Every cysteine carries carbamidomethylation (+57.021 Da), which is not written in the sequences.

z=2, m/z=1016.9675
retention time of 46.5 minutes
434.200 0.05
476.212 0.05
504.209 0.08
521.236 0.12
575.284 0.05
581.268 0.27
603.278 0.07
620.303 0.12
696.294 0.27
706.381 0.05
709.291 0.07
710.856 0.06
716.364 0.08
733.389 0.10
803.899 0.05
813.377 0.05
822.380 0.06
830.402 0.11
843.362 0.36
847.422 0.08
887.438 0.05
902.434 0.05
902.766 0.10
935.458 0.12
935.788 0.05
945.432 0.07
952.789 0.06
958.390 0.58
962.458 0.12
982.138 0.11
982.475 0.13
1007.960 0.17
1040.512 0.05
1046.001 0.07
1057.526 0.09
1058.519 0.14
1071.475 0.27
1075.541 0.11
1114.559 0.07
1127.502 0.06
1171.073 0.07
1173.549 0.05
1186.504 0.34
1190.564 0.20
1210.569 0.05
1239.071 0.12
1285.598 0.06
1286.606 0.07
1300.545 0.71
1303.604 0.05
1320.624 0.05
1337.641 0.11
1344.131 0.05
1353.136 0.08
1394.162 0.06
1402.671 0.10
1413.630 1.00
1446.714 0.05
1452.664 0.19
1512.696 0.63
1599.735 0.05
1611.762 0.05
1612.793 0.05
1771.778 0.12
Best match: YGSNVVLNDIDFDFGDSR
Probability correct: 99%
Elemental formula: C89H129N23O32; Matched intensity: 74%
Annotated peaks: 434.200 -> y(4) | 504.209 -> b(5)-NH3 | 521.236 -> b(5) | 581.268 -> y(5) | 603.278 -> b(6)-NH3 | 620.303 -> b(6) | 696.294 -> y(6) | 716.364 -> b(7)-NH3 | 733.389 -> b(7) | 830.402 -> b(8)-NH3 | 843.362 -> y(7) | 945.432 -> b(9)-NH3 | 958.390 -> y(8) | 962.458 -> b(9) | 1007.960 -> precursor-H2O²⁺ | 1057.526 -> b(10)-H2O | 1058.519 -> b(10)-NH3 | 1071.475 -> y(9) | 1075.541 -> b(10) | 1173.549 -> b(11)-NH3 | 1186.504 -> y(10) | 1190.564 -> b(11) | 1300.545 -> y(11) | 1337.641 -> b(12) | 1413.630 -> y(12) | 1452.664 -> b(13) | 1512.696 -> y(13) | 1599.735 -> b(14) | 1611.762 -> y(14) | 1771.778 -> b(16)

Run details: Origin (species): Staphylococcus aureus. Sample conditions: strain: USA300 JE2; material: cells; medium: tryptic soy agar with 100 mM MgCl2; time: 24 h growth; extract: streptavidin enrichment of probe-labelled proteins. Proteins were cut into peptides with trypsin. These are CID spectra acquired on LTQ Orbitrap.